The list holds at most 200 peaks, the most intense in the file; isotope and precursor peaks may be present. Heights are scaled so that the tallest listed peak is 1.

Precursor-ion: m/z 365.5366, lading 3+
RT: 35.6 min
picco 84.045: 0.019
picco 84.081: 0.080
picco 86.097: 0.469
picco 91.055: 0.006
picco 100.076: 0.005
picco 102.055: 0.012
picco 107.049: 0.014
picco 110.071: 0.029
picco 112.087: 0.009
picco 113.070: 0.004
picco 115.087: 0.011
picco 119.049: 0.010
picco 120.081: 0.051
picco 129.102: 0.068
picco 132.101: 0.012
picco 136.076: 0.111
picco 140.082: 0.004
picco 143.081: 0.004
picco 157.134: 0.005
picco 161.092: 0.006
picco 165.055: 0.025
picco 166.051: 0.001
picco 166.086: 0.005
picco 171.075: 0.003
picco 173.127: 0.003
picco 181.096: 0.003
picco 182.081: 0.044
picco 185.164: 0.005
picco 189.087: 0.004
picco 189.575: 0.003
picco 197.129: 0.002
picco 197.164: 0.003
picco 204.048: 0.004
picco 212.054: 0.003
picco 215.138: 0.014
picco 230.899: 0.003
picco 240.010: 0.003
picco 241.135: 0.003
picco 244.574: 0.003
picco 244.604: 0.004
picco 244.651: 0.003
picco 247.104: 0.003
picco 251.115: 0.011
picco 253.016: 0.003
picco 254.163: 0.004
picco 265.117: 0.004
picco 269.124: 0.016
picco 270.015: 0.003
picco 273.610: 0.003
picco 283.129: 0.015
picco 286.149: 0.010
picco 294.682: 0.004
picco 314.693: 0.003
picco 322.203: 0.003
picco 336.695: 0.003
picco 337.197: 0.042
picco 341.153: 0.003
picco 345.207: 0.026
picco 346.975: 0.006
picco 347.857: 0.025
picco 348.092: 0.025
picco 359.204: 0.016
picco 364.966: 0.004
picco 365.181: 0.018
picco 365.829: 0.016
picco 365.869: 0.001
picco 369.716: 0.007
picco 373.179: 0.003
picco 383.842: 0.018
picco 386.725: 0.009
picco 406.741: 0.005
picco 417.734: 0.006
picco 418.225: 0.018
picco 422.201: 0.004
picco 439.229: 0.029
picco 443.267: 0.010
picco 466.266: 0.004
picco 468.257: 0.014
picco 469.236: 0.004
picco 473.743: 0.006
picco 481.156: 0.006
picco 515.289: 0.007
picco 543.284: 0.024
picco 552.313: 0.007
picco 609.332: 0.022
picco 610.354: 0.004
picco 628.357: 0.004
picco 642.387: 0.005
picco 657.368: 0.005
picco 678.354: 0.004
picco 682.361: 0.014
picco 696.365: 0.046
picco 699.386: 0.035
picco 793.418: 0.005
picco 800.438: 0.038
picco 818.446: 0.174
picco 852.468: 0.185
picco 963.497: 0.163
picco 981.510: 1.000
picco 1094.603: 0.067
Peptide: LERSGIRTY (confidence 0.99)
Modifications: none; Calculated mass: 1093.5880 Da; Mass error: -0.0 ppm; Share of listed intensity explained: 68%; Protein: E3 ubiquitin-protein ligase RNF6 (RNF6, Q9Y252); Protein positions: 448-456; Species: Homo sapiens; Observed mass: 1093.588 Da
Marked peaks: 182.08 y1 +Y, 283.13 y2 +T, 439.23 y3 +R, 552.31 y4 +I, 609.33 y5 +G, 696.37 y6 +S, 852.47 y7 +R, 981.51 y8 +E, 543.28 b5, 406.74 b7++ +IR, 265.12 y2-H2O, 422.20 y3-NH3, 678.35 y6-H2O, 417.73 y7-H2O++, 418.23 y7-NH3++, 963.50 y8-H2O, 468.26 b4-H2O, 469.24 b4-NH3, 215.14 a2, 515.29 a5, 286.15 int(ER), 84.05 E-H2O immonium, 86.10 L/I immonium, 102.06 E immonium, 112.09 R-NH3 immonium, 136.08 Y immonium

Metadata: The sample was sourced from Homo sapiens. Recorded for this sample: extract: MHC class I immunoprecipitated peptides. Protease digestion: not performed. Instrument = orbitrap.